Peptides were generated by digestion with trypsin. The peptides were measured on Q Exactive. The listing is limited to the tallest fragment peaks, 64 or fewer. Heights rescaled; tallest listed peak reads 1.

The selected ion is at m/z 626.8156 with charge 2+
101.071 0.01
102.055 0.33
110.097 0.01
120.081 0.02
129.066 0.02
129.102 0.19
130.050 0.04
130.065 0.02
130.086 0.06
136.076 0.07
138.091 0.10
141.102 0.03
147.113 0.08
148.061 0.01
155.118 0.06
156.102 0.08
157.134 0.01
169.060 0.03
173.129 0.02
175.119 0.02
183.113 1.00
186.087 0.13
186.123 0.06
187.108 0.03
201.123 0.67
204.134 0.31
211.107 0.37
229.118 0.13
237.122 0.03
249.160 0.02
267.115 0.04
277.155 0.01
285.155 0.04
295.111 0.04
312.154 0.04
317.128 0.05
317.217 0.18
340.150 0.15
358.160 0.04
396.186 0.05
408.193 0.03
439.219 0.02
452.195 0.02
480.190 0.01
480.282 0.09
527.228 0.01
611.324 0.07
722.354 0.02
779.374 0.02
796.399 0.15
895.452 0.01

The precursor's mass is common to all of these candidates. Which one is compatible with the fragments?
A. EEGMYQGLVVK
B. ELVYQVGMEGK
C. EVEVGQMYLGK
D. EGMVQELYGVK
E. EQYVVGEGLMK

C, that is, EVEVGQMYLGK.

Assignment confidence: confident
Annotated peaks: 101.071: Imm-Q | 102.055: a1 | 129.102: y1-H2O | 130.086: y1-NH3 | 136.076: Imm-Y | 147.113: y1 | 186.087: int. GQ | 186.123: y2-H2O | 187.108: y2-NH3 | 201.123: a2 | 204.134: y2 | 211.107: b2-H2O | 229.118: b2 | 249.160: int. YL-CO | 267.115: int. MY-CO | 277.155: int. YL | 285.155: int. VGQ | 295.111: int. MY | 317.128: int. GQM | 317.217: y3 | 340.150: b3-H2O | 358.160: b3 | 408.193: int. MYL | 439.219: b4-H2O | 480.190: int. GQMY | 480.282: y4 | 611.324: y5 | 722.354: y6-NH3 | 779.374: y7-NH3 | 796.399: y7